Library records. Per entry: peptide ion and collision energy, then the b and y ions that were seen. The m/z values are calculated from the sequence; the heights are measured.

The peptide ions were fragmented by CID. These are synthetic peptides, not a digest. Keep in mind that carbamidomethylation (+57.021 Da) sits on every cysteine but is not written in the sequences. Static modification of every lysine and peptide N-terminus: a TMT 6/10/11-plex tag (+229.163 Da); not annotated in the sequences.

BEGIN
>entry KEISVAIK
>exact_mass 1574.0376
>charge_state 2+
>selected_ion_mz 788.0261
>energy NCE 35
(376.276) 100 (y1+)
(458.797) 6 (b4++)
(489.360) 43 (y2+)
(508.331) 8 (b5++)
(543.850) 18 (b6++)
(560.397) 44 (y3+)
(587.428) 49 (b1+)
(600.392) 28 (b7++)
(659.465) 43 (y4+)
(716.471) 40 (b2+)
(746.497) 67 (y5+)
(829.555) 18 (b3+)
(859.581) 26 (y6+)
(916.587) 32 (b4+)
(988.624) 26 (y7+)
(1015.655) 34 (b5+)
(1086.692) 57 (b6+)
(1199.776) 59 (b7+)
END

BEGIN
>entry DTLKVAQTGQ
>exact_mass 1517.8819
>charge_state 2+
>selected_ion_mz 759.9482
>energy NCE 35
(305.146) 3 (y3+)
(345.197) 17 (b1+)
(433.204) 2 (y4+)
(446.245) 7 (b2+)
(504.241) 2 (y5+)
(508.331) 23 (b5++)
(543.850) 39 (b6++)
(559.329) 6 (b3+)
(603.310) 2 (y6+)
(607.879) 100 (b7++)
(658.403) 40 (b8++)
(686.914) 71 (b9++)
(916.587) 16 (b4+)
(960.568) 11 (y7+)
(1015.655) 17 (b5+)
(1073.652) 6 (y8+)
(1086.692) 17 (b6+)
(1174.699) 20 (y9+)
(1214.751) 7 (b7+)
(1372.820) 1 (b9+)
END

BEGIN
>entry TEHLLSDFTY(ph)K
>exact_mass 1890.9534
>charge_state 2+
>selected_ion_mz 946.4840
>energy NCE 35
(331.218) 4 (b1+)
(376.276) 26 (y1+)
(460.260) 22 (b2+)
(513.277) 3 (b7++)
(586.811) 6 (b8++)
(597.319) 29 (b3+)
(619.305) 10 (y2+)
(710.403) 41 (b4+)
(716.857) 3 (y9++)
(720.353) 12 (y3+)
(781.379) 2 (y10++)
(823.488) 47 (b5+)
(867.422) 100 (y4+)
(910.520) 17 (b6+)
(982.448) 15 (y5+)
(1025.547) 80 (b7+)
(1069.480) 38 (y6+)
(1172.615) 7 (b8+)
(1182.565) 28 (y7+)
(1273.663) 4 (b9+)
(1295.649) 17 (y8+)
(1432.708) 17 (y9+)
(1516.692) 8 (b10+)
(1561.750) 2 (y10+)
END

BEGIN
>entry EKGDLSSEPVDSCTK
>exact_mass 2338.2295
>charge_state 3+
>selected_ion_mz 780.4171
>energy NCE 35
(359.213) 3 (b1+)
(376.276) 7 (y1+)
(444.763) 69 (b4++)
(477.323) 11 (y2+)
(501.305) 7 (b5++)
(518.271) 19 (y7++)
(544.821) 9 (b6++)
(588.337) 11 (b7++)
(637.354) 13 (y3+)
(652.859) 100 (b8++)
(701.385) 26 (b9++)
(716.471) 2 (b2+)
(724.386) 48 (y4+)
(726.366) 4 (y11++)
(750.919) 15 (b10++)
(808.433) 67 (b11++)
(839.413) 33 (y5+)
(851.949) 10 (b12++)
(888.519) 6 (b4+)
(931.964) 3 (b13++)
(938.481) 7 (y6+)
(982.488) 3 (b14++)
(991.019) 4 (y14++)
(1001.603) 3 (b5+)
(1035.534) 49 (y7+)
(1088.635) 3 (b6+)
(1164.577) 3 (y8+)
(1175.667) 2 (b7+)
(1251.609) 3 (y9+)
(1304.710) 17 (b8+)
(1338.641) 2 (y10+)
(1451.725) 9 (y11+)
END

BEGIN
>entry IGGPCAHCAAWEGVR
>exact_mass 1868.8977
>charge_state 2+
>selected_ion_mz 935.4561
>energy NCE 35
(331.209) 27 (y3+)
(343.254) 26 (b1+)
(400.276) 20 (b2+)
(457.297) 21 (b3+)
(460.251) 7 (y4+)
(461.742) 4 (b7++)
(474.721) 2 (y8++)
(541.757) 10 (b8++)
(543.251) 2 (y9++)
(554.350) 1 (b4+)
(577.276) 16 (b9++)
(612.794) 39 (b10++)
(646.331) 19 (y5+)
(658.785) 1 (y11++)
(705.834) 7 (b11++)
(707.311) 12 (y12++)
(714.381) 20 (b5+)
(717.368) 19 (y6+)
(735.822) 9 (y13++)
(764.333) 52 (y14++)
(770.355) 24 (b12++)
(785.418) 32 (b6+)
(788.405) 22 (y7+)
(798.866) 28 (b13++)
(848.400) 21 (b14++)
(922.477) 24 (b7+)
(948.436) 33 (y8+)
(1082.507) 16 (b8+)
(1085.495) 48 (y9+)
(1153.544) 21 (b9+)
(1156.532) 21 (y10+)
(1224.582) 28 (b10+)
(1316.562) 5 (y11+)
(1410.661) 12 (b11+)
(1413.615) 36 (y12+)
(1470.636) 27 (y13+)
(1527.658) 100 (y14+)
(1539.703) 40 (b12+)
(1596.725) 6 (b13+)
(1695.793) 21 (b14+)
END

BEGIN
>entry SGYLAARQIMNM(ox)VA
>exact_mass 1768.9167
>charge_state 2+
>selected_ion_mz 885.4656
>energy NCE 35
(317.202) 3 (b1+)
(336.159) 1 (y3+)
(374.224) 2 (b2+)
(450.202) 1 (y4+)
(474.777) 5 (b7++)
(489.747) 1 (y8++)
(525.265) 2 (y9++)
(537.287) 10 (b3+)
(538.806) 7 (b8++)
(560.784) 2 (y10++)
(581.242) 7 (y5+)
(595.348) 14 (b9++)
(617.326) 2 (y11++)
(650.371) 14 (b4+)
(660.868) 14 (b10++)
(694.326) 3 (y6+)
(698.857) 5 (y12++)
(717.890) 63 (b11++)
(721.408) 12 (b5+)
(727.368) 18 (y13++)
(791.408) 96 (b12++)
(792.445) 11 (b6+)
(822.385) 6 (y7+)
(840.942) 100 (b13++)
(948.546) 7 (b7+)
(978.486) 3 (y8+)
(1049.523) 6 (y9+)
(1076.605) 7 (b8+)
(1120.560) 10 (y10+)
(1189.689) 14 (b9+)
(1233.644) 5 (y11+)
(1320.730) 13 (b10+)
(1396.708) 1 (y12+)
(1434.772) 7 (b11+)
(1453.729) 6 (y13+)
END